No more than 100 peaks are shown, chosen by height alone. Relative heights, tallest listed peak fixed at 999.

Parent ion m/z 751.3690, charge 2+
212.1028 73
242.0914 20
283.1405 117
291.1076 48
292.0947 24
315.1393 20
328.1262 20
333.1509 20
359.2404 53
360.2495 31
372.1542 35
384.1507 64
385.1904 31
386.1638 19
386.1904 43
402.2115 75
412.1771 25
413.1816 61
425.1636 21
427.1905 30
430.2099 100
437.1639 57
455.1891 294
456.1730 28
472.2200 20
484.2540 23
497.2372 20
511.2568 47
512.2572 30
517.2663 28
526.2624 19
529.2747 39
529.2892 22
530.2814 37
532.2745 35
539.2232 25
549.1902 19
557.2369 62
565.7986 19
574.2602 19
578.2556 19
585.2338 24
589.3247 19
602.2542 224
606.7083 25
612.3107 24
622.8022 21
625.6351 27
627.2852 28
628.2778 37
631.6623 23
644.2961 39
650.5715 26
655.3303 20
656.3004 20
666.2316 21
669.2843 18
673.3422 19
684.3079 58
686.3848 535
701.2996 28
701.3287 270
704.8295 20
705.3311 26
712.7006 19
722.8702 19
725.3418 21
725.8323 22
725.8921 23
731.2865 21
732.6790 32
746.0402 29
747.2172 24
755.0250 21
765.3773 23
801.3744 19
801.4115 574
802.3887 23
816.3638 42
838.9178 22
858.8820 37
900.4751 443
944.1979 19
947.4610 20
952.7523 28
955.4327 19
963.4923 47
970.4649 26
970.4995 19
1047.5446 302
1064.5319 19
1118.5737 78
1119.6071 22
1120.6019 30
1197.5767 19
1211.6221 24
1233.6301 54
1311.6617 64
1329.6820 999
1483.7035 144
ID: GDPNAFVDPTELAR (99%)
Modifications: none | Monoisotopic mass: 1500.7209 Da | Mass error: +1.7 ppm | Cleavages seen: 9 of 13 | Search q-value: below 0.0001 | Protein's organism: Caulobacter vibrioides
Assigned peaks: internal PN (212.1028), internal PNA (283.1405), y3 (359.2404), b4 (384.1507), a5 (427.1905), internal PNAF (430.2099), b5 (455.1891), internal PNAFV (529.2747), a6 (574.2602), b6-NH3 (585.2338), y5 (589.3247), b6 (602.2542), b7-NH3 (684.3079), y6 (686.3848), b7 (701.3287), y13 2+ (722.8702), y7 (801.4115), b8 (816.3638), y8 (900.4751), y9 (1047.5446), y10 (1118.5737), y12-H2O (1311.6617), y12 (1329.6820)

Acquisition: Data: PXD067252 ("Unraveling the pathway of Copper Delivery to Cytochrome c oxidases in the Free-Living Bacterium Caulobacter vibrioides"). Sample: Caulobacter vibrioides NA1000. Sample details: strain: NA1000; material: whole cells. The proteins underwent trypsin digestion. Run on timsTOF Pro.